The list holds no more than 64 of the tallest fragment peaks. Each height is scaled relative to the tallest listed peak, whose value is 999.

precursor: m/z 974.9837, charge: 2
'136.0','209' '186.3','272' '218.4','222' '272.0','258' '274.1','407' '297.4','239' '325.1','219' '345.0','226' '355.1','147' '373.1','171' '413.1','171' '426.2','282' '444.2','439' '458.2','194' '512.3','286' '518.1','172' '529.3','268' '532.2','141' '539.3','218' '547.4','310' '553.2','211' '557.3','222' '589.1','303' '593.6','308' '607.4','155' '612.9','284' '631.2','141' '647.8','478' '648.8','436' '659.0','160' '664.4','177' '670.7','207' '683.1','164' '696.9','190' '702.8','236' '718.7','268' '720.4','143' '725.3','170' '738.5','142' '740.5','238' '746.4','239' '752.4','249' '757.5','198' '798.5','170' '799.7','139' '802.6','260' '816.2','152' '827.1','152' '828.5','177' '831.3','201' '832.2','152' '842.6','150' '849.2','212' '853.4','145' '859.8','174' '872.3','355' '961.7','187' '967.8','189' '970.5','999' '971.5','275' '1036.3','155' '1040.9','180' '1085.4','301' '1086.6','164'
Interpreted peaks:
| m/z | ion |
|---|---|
| 136.0 | immonium Y |
| 272.0 | b3 |
| 325.1 | b4-H2O |
| 458.2 | b5 |
| 529.3 | a6 |
| 539.3 | b6-H2O |
| 557.3 | b6 |
| 696.9 | y15++ |
| 720.4 | b7 |
| 746.4 | y16++ |
| 802.6 | y9 |
| 970.5 | y11 |
| 971.5 | y11 isotope |
| 1085.4 | y12 |
| 1086.6 | y12 isotope |
Putative peptide: IASADVYGSDPAGGNATAIAK (90%)
Mods: none
Share of listed intensity explained: 28%
Backbone bonds with an ion: 7 of 20
Protein match: S8 family serine peptidase (N4G62_06780, A0ABU5LP62)
Residues the ladder does not order: I1-S3, A4-D5, G8-S9, P11-A12, G13-K21

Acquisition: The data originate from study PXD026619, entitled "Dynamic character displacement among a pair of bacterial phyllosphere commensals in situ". Species in the dataset: Rhizobium sp. Leaf68 and Sphingomonas sp. Leaf257. Enzyme: trypsin. Fragment spectra were generated by HCD and measured on Orbitrap Fusion. Expect fragment mass errors of up to 0.5 m/z.